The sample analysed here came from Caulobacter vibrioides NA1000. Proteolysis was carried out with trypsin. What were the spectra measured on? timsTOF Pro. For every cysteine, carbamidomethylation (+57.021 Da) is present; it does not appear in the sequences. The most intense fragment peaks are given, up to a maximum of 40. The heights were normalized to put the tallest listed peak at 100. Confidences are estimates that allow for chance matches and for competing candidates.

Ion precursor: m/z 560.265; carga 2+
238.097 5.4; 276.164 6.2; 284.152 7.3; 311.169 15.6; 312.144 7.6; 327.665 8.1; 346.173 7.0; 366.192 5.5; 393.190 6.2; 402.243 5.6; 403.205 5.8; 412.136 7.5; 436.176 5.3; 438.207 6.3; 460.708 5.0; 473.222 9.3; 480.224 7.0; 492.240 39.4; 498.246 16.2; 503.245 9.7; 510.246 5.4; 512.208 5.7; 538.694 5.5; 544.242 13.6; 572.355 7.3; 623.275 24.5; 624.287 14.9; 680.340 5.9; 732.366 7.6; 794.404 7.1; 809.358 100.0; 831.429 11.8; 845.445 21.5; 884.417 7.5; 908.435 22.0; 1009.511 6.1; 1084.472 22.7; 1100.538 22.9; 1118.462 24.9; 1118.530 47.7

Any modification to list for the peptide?
The answer is no.

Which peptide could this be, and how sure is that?
1. NPVWMSETR, 0.99

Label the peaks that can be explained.
mz,ion
276.16,y2
492.24,y4
623.28,y5
312.14,y5(2+)
809.36,y6
908.44,y7
503.25,y8(2+)
311.17,b3
480.22,b4-17

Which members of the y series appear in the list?
y2, y4, y5, y6, y7 and y8.